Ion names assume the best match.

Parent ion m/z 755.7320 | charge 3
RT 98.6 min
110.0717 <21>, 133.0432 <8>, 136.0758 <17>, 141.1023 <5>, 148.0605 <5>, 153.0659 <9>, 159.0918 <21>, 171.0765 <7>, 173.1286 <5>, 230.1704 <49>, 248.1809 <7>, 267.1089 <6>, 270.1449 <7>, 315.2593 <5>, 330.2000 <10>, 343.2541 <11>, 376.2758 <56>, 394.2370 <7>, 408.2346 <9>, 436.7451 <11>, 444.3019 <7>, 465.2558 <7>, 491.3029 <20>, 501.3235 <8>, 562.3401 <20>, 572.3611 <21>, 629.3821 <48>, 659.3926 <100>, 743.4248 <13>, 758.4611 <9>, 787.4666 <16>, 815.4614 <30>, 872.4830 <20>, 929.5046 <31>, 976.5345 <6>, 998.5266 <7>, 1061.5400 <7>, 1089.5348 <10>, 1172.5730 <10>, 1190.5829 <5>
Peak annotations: y1+ +K(tmt) (376.2758) | y2+ +D (491.3029) | y3+ +A (562.3401) | y4+ +P (659.3926) | y4++ (330.2000) | y5+ +V (758.4611) | y7+ +SM (976.5345) | b1+ +(tmt)-L (343.2541) | b2+ +T (444.3019) | b3+ +G (501.3235) | b4+ +A (572.3611) | b5+ +G (629.3821) | b6+ +W (815.4614) | b7+ +G (872.4830) | b8+ +G (929.5046) | b9+ +C(cam) (1089.5348) | b10+ +T (1190.5829) | y6-NH3++ (436.7451) | b10-H2O+ (1172.5730) | a1+ (315.2593) | a6+ (787.4666) | a9+ (1061.5400) | Imm-C(cam) (133.0432) | Imm-W (159.0918) | tag ion (230.1704)
Shortlist:
- (tmt)-LTGAGWGGC(cam)TVSMVPADK(tmt) (confidence 99%)
PTMs: a TMT 6/10/11-plex tag on the N-terminus, carbamidomethylation on C9 and a TMT 6/10/11-plex tag on K18 | Theoretical neutral mass: 2264.1699 Da | Matched intensity: 80% | Protein: N-acetylgalactosamine kinase (GALK2, Q01415) | Species: Homo sapiens | Observed mass: 2264.174 Da

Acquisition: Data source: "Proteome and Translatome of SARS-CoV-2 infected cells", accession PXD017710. The origin of the sample is Homo sapiens. Protein cleavage by trypsin. Instrument: Q Exactive HF (fragmentation by HCD).